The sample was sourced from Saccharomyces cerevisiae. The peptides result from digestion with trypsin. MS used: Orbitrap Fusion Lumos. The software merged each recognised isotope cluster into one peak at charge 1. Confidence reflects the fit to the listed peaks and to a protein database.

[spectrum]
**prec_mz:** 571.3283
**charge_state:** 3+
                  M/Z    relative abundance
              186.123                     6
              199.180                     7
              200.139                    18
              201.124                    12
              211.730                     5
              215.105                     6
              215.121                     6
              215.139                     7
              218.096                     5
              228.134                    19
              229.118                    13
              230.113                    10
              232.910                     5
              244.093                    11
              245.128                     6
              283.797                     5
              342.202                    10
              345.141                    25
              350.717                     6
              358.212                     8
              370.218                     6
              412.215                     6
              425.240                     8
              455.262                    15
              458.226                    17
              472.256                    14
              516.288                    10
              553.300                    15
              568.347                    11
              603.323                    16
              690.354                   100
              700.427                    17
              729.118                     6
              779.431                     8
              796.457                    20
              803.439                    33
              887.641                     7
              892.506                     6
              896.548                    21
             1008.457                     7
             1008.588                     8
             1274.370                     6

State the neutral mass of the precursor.
The neutral mass is 1710.963 Da, from (m/z − 1.00728) × 3.

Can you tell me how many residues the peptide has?
Residue count: 15.

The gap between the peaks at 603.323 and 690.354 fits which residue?
The match is serine (S): gap 87.031, residue mass 87.032.

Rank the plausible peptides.
NLNILLDILSSNINR 0.99

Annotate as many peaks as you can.
| m/z | ion |
|---|---|
| 200.139 | a2 |
| 201.124 | internal LS |
| 228.134 | b2 |
| 229.118 | internal LD |
| 342.202 | internal LLD |
| 455.262 | b4 |
| 516.288 | y4 |
| 568.347 | b5 |
| 603.323 | y5 |
| 690.354 | y6 |
| 779.431 | b7-17 |
| 796.457 | b7 |
| 803.439 | y7 |

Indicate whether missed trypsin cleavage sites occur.
No.